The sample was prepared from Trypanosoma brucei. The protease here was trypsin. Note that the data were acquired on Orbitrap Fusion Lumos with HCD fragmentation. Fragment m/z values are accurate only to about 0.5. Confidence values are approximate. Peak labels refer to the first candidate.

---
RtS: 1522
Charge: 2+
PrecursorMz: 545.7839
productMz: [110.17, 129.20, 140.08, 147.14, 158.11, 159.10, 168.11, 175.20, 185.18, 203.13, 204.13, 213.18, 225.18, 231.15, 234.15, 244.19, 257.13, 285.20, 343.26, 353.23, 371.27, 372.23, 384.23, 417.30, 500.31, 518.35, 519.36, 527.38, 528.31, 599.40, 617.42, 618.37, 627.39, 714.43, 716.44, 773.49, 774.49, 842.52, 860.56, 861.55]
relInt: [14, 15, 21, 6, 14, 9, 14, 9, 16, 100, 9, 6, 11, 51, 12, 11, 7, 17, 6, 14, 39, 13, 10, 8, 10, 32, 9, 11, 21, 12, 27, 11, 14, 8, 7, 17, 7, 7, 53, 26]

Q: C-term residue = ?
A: Lysine (K).

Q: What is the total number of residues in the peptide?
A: The peptide has 10 residues.

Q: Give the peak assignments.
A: 147.14 = y1, 234.15 = y2, 371.27 = y3, 518.35 = y4, 617.42 = y5, 716.44 = y6, 773.49 = y7, 860.56 = y8, 231.15 = b2, 129.20 = y1-H2O, 353.23 = y3-H2O, 500.31 = y4-H2O, 599.40 = y5-H2O, 842.52 = y8-H2O, 213.18 = b2-H2O, 203.13 = a2, 110.17 = immonium H, 372.23 = y3 isotope, 519.36 = y4 isotope, 618.37 = y5 isotope, 774.49 = y7 isotope, 861.55 = y8 isotope

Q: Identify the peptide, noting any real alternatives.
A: TESGVVFHSK - 0.99

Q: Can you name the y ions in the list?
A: y1, y2, y3, y4, y5, y6, y7 and y8.

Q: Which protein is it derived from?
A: Flagellum targeting protein kharon1 (Tb10.6k15.1500, Q38A80), residues 377 to 386.

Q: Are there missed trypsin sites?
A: Missed cleavages: none.

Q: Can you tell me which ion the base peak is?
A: Ion: a2. m/z: 203.13. Corresponds to the first 2 residues (TE), charge 1+, minus CO.